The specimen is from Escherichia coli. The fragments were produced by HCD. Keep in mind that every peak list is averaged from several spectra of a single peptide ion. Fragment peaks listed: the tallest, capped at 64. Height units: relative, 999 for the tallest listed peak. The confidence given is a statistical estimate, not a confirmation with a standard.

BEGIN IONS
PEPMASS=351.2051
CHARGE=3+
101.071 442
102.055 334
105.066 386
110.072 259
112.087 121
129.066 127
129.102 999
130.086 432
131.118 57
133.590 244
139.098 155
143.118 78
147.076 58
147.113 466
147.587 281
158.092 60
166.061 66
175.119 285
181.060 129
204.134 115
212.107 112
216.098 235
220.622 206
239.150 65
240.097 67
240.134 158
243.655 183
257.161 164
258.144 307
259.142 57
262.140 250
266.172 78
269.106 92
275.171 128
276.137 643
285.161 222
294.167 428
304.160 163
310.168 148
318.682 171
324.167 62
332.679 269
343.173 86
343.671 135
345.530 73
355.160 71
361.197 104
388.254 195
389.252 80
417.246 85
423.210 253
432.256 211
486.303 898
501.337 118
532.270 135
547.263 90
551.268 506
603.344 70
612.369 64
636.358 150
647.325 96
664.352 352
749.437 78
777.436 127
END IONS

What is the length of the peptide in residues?
8 residues.

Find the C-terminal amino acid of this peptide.
The residue is lysine (K).

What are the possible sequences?
RHEQLLQK [secure]

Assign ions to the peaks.
129.102: y1-18, 276.137: b4^2, 551.268: b4, 147.113: y1, 101.071: immonium Q, 130.086: y1-17, 294.167: b2, 664.352: b5, 102.055: immonium E, 258.144: y2-17, 147.587: b2^2, 332.679: b5^2, 110.072: immonium H, 423.210: b3, 388.254: y3, 257.161: y2-18, 636.358: a5, 275.171: y2, 777.436: b6, 112.087: immonium R-17, 501.337: y4, 212.107: b3^2, 647.325: b5-17, 389.252: y3 isotope, 749.437: a6, 266.172: a2, 345.530: p-17^3, 612.369: y5-17, 324.167: b5-17^2

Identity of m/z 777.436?
m/z 777.436 is b6: the first 6 residues (RHEQLL), charge 1+.

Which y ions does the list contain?
y1, y2, y3 and y4.

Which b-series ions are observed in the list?
b2, b3, b4, b5 and b6.